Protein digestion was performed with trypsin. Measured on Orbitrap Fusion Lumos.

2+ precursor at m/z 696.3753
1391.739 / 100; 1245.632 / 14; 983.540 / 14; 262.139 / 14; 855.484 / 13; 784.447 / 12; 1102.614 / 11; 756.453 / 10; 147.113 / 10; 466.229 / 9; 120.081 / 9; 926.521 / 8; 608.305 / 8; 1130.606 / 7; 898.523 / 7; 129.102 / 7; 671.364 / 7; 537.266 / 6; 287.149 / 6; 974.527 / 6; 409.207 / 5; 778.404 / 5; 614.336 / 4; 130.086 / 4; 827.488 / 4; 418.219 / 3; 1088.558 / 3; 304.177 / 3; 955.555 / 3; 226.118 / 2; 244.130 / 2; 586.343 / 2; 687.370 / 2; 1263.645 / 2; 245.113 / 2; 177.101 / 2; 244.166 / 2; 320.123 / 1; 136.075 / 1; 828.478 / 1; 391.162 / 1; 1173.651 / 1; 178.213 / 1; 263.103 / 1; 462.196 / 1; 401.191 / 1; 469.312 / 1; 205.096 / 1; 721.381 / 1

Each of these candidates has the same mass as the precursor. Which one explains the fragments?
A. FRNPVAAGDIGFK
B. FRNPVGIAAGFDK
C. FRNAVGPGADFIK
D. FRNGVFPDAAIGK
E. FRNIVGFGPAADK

Option B, FRNPVGIAAGFDK.

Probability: 0.99
Fragment ions: 120.081 immonium F | 129.102 y1-18 | 130.086 y1-17 | 147.113 y1 | 177.101 int. GF-28 | 205.096 int. GF | 244.130 y2-18 | 245.113 y2-17 | 262.139 y2 | 263.103 int. FD | 287.149 b2-17 | 304.177 b2 | 320.123 int. GFD | 391.162 int. AGFD | 401.191 b3-17 | 409.207 y3 | 418.219 b3 | 466.229 y4 | 537.266 y5 | 586.343 a5 | 608.305 y6 | 614.336 b5 | 671.364 b6 | 687.370 parent-18^2 | 721.381 y7 | 756.453 a7 | 778.404 y8 | 784.447 b7 | 827.488 a8 | 855.484 b8 | 898.523 a9 | 926.521 b9 | 974.527 y10 | 983.540 b10 | 1088.558 y11 | 1102.614 a11 | 1130.606 b11 | 1245.632 b12 | 1391.739 parent